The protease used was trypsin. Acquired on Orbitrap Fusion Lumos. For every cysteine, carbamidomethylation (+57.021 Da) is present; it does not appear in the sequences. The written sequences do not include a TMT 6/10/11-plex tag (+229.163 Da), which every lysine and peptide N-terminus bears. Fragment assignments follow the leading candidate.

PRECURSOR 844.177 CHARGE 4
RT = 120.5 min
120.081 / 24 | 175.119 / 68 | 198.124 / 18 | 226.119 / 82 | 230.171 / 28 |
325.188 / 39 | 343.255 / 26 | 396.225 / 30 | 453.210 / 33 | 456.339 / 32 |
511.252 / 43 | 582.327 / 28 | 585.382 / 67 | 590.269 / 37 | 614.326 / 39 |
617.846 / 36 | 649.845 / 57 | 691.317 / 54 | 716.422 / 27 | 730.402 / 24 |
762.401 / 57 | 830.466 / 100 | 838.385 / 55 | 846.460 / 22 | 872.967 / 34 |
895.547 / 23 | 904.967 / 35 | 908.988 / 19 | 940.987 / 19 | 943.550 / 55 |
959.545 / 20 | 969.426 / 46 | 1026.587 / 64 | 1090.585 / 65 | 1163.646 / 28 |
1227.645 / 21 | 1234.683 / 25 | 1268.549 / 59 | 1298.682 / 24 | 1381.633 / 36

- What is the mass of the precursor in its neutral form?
  3372.679 Da [(m/z − 1.00728) × 4].

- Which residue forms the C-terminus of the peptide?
  R, that is, arginine.

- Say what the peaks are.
  120.081 [imm F], 175.119 [y1+], 198.124 [PQ-CO internal], 226.119 [PQ internal], 230.171 [intact tag], 325.188 [PQV internal], 343.255 [b1+], 396.225 [APQV internal], 453.210 [y3+], 456.339 [b2+], 511.252 [PQVAD internal], 585.382 [b3+], 590.269 [y4+], 614.326 [b8++], 649.845 [b9++], 691.317 [y5+], 716.422 [b4+], 762.401 [b11++], 830.466 [b5+], 838.385 [y6+], 904.967 [b14++], 943.550 [b6+], 969.426 [y7+], 1026.587 [b7-CH4SO+], 1090.585 [b7+], 1163.646 [b8-CH4SO+], 1227.645 [b8+], 1234.683 [b9-CH4SO+], 1268.549 [y10+], 1298.682 [b9+], 1381.633 [y11+]

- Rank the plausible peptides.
  LLEMNLM[+15.9949]HAPQVADAILGNQMFTHYDR
Posterior probability: 98%

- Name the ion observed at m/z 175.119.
  m/z 175.119, ion y1+, the last residue (R), charge 1+.

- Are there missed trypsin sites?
  None were missed.

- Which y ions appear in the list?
  y1, y3, y4, y5, y6, y7, y10 and y11.